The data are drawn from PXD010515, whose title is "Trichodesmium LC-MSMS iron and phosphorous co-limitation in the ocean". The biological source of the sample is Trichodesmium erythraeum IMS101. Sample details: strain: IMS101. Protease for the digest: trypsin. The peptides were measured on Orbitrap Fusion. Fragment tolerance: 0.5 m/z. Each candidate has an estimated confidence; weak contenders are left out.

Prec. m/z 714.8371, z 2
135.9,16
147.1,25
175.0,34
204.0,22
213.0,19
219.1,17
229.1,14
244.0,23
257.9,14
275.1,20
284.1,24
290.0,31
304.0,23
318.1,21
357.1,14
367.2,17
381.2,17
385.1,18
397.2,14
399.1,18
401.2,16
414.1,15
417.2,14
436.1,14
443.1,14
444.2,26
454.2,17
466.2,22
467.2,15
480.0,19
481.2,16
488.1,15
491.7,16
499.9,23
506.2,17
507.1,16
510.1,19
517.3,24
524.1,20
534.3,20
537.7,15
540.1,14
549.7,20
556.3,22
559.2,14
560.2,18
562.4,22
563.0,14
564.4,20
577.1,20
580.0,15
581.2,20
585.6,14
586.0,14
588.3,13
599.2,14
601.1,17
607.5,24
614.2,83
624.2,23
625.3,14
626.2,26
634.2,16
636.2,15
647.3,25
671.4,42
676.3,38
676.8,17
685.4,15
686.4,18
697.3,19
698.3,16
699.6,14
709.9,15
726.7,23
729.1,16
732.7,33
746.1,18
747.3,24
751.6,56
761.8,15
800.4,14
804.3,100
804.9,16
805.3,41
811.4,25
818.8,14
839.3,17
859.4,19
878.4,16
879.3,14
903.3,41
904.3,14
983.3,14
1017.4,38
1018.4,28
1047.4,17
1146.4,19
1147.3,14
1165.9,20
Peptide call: VEVNYATADM[+15.9949]TAK - 90%
Calculated mass: 1427.6602 Da; Error: -0.4 ppm; Bond coverage: 5 of 12; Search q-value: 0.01; Protein: Na-Ca exchanger/integrin-beta4 (Tery_0666, Q118G9); Location: 696-708; Stretches of unproven order: V1-E2, V3-A6, T7-A8, M10-A12
Fragment assignments:
- immonium Y, 135.9
- y1, 147.1
- b2, 229.1
- a4, 414.1
- y4, 466.2
- y5, 581.2
- b5-NH3, 588.3
- b6, 676.3